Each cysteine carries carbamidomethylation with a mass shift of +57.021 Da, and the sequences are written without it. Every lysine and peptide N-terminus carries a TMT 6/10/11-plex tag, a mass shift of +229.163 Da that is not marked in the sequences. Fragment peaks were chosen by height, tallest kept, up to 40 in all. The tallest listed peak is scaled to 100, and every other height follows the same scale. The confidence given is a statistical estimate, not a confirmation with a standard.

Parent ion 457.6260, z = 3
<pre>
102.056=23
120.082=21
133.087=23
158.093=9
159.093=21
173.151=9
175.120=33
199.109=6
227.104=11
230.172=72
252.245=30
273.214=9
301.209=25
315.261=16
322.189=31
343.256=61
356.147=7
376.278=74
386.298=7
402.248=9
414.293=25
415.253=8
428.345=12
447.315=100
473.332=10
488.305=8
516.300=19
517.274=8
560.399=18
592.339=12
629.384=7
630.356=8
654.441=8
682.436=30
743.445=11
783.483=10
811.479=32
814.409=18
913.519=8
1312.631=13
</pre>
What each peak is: 376.278 [y1 +K] | 447.315 [y2 +A] | 560.399 [y3 +L] | 343.256 [b1 +L] | 682.436 [b4 +IPE] | 811.479 [b5 +E] | 315.261 [a1] | 428.345 [a2] | 654.441 [a4] | 783.483 [a5] | 356.147 [int PEE] | 102.056 [E immonium] | 230.172 [cleaved tag]
Putative peptide: LIPEELAK, 99%
PTMs: only the fixed ones; Elemental formula: C58[13C]8H113N11[15N]2O17; Error: -1.8 ppm; Intensity explained: 54%; Cleavages seen: 5 of 7; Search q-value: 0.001; Protein match: Malate synthase (aceB, Q0K9K7); Organism: Cupriavidus necator; Neutral mass: 1369.856 Da

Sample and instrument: Sample origin: Cupriavidus necator H16. enzyme=trypsin. Spectra were acquired on Q Exactive. Where isotope peaks gave a fragment's charge, it was converted to its singly charged m/z.